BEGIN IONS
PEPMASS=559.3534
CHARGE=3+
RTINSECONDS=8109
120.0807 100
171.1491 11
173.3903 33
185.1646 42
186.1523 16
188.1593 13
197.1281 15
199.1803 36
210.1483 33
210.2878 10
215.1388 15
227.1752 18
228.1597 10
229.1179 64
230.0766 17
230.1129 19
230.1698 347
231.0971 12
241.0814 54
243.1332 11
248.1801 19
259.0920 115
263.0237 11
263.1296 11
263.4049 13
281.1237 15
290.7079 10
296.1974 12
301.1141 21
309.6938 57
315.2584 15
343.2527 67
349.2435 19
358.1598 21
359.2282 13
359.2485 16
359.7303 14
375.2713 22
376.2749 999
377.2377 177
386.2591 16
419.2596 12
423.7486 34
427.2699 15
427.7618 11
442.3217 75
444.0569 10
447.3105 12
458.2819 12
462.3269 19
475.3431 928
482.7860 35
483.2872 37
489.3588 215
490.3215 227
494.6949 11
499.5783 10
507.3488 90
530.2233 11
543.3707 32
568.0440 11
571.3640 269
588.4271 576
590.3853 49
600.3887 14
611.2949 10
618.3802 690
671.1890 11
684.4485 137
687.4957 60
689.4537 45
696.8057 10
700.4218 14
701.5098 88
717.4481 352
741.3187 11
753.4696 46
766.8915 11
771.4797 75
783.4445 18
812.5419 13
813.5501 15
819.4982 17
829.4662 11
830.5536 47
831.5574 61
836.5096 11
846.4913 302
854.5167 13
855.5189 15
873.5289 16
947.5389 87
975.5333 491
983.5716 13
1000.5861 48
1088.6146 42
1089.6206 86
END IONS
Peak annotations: {"Imm-F": 120.08, "int. LL-CO": 199.18, "int. EL-CO": 215.14, "int. LL": 227.18, "int. VE": 229.12, "cleaved tag": 230.17, "int. EE-CO": 231.10, "int. EE-H2O": 241.08, "int. EL": 243.13, "int. EE": 259.09, "a1": 349.24, "int. VEE": 358.16, "y1-NH3": 359.25, "y1": 376.27, "b1": 377.24, "a2": 462.33, "y2": 475.34, "b2": 490.32, "y3": 588.43, "a3": 590.39, "b3": 618.38, "a4": 689.45, "b4-NH3": 700.42, "y4": 701.51, "b4": 717.45, "y5-H2O": 812.54, "b5-NH3": 829.47, "y5": 830.55, "b5": 846.49, "a6": 947.54, "b6": 975.53, "b7": 1088.61}
Assignment: (tmt)-FLQVEELLVK(tmt)
Certainty: 0.99
Chemical formula: C74[13C]8H136N14[15N]2O20
Calculated monoisotopic mass: 1675.0326 Da
Backbone bonds with an ion: 9 of 9
Protein match: L-aminoadipate-semialdehyde dehydrogenase-phosphopantetheinyl transferase (eap, Q8SXB3)
Protein positions: 257-266
Precursor neutral mass: 1675.038 Da
Stretches of unproven order: none

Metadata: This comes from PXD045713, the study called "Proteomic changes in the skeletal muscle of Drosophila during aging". Sample source (organism): Drosophila melanogaster. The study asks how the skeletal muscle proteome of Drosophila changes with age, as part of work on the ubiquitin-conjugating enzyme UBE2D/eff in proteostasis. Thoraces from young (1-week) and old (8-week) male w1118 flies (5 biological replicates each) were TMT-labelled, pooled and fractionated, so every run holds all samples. Recorded for this sample: run type: fraction series; strain: w1118; material: thorax (skeletal muscle), male; mixed conditions: age 1 week and 8 weeks; fraction: 7. The proteins underwent trypsin digestion. MS2 spectra: HCD, acquired on Orbitrap Fusion.